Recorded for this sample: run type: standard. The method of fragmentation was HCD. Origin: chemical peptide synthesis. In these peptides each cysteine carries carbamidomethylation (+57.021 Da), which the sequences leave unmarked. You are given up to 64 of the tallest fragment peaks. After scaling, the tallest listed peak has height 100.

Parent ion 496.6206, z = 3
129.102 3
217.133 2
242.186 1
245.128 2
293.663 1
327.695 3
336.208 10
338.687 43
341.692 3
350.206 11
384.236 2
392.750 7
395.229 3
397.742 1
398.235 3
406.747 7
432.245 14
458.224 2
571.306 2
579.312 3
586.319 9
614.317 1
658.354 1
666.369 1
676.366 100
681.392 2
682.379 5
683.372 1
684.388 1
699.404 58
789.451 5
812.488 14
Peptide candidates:
#1 LKSQEIIPFPSTK - secure, 99%
Modified residues: none
Formula: C69H114N16O20
Explained intensity: 91%
Backbone bonds with an ion: 6 of 12
Order not shown by the fragments: L1-K2, S3-E5, P10-K13
Annotation:
* 129.102 = y1-H2O+
* 217.133 = internal PF-CO
* 242.186 = b2+
* 245.128 = internal PF
* 293.663 = b5++
* 338.687 = y6++
* 341.692 = b6-NH3++
* 350.206 = b6++
* 395.229 = y7++
* 397.742 = b7-H2O++
* 398.235 = b7-NH3++
* 406.747 = b7++
* 432.245 = y4+
* 458.224 = internal SQEI
* 579.312 = y5+
* 586.319 = b5+
* 658.354 = y6-H2O+
* 676.366 = y6+
* 681.392 = b6-H2O+
* 682.379 = b6-NH3+
* 699.404 = b6+
* 789.451 = y7+
* 812.488 = b7+